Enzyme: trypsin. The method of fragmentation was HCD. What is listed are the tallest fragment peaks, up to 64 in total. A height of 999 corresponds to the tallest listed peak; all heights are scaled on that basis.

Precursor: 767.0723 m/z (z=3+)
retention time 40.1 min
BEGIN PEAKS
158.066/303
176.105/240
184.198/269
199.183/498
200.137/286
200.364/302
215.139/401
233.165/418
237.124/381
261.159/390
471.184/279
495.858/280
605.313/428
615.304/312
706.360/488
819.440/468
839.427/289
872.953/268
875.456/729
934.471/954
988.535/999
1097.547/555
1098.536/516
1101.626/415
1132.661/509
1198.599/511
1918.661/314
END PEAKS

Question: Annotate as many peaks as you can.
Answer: 605.313 y_5, 706.360 y_6, 819.440 y_7, 934.471 y_8, 1097.547 y_9, 1198.599 y_10, 261.159 b_2, 875.456 b_7, 988.535 b_8, 1101.626 b_9, 839.427 b_14-NH3++, 233.165 a_2, 215.139 LT internal

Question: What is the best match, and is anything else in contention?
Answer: LFLKEEDILTYDLTTDLEK (0.99)

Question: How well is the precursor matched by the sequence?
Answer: +3.0 ppm, based on a calculated m/z of 767.0700.

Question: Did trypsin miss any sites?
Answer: 1, after K4.

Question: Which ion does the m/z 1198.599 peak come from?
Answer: At m/z 1198.599 the ion is y_10, which denotes the last 10 residues (TYDLTTDLEK), charge 1+.

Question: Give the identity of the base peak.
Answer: The ion at m/z 988.535 is b_8, corresponding to the first 8 residues (LFLKEEDI), charge 1+.